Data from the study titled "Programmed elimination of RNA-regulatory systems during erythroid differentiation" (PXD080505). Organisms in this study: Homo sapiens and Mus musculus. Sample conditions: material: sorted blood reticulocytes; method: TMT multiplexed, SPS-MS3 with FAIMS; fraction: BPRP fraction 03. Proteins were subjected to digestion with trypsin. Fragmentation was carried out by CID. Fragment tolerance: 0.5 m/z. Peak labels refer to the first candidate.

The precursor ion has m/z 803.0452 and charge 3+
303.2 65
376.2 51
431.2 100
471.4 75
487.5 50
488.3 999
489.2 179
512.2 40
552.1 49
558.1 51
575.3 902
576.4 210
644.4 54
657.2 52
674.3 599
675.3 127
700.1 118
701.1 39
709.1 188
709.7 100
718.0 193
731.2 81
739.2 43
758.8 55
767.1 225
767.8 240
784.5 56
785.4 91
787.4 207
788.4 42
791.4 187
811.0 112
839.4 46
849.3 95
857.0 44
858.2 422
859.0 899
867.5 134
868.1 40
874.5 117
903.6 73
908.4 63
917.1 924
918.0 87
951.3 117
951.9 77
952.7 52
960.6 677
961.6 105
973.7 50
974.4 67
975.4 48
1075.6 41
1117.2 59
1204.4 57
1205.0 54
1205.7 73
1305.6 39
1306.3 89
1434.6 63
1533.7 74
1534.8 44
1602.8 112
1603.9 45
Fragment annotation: 303.2 [y2 +QR] | 431.2 [y3 +Q] | 488.3 [y4 +G] | 575.3 [y5 +S] | 674.3 [y6 +V] | 787.4 [y7 +L] | 874.5 [y8 +S] | 903.6 [y16++] | 731.2 [b7] | 974.4 [b9 +QD] | 1204.4 [b11 +TE] | 1305.6 [b12 +T] | 1434.6 [b13 +E] | 718.0 [b13++] | 1533.7 [b14 +V] | 767.8 [b14++] | 811.0 [b15++ +S] | 867.5 [b16++ +L] | 917.1 [b17++ +V] | 960.6 [b18++ +S] | 1117.2 [b21++ +GQQ] | 657.2 [y6-NH3] | 644.4 [b12-H2O++] | 858.2 [b16-H2O++] | 951.3 [b18-H2O++] | 489.2 [y4 M+1] | 576.4 [y5 M+1] | 675.3 [y6 M+1] | 788.4 [y7 M+1] | 975.4 [b9 M+1] | 1534.8 [b14 M+1]
Putative IDs:
* QEVSGTEQDTETEVSLVSGQQR [almost certain]
Mods: none
Protein match: Ankyrin-1 (Ank1, Q02357)
Location: 1646-1667
Neutral mass: 2406.114 Da
Stretches of unproven order: Q1-T6, Q8-D9, T10-E11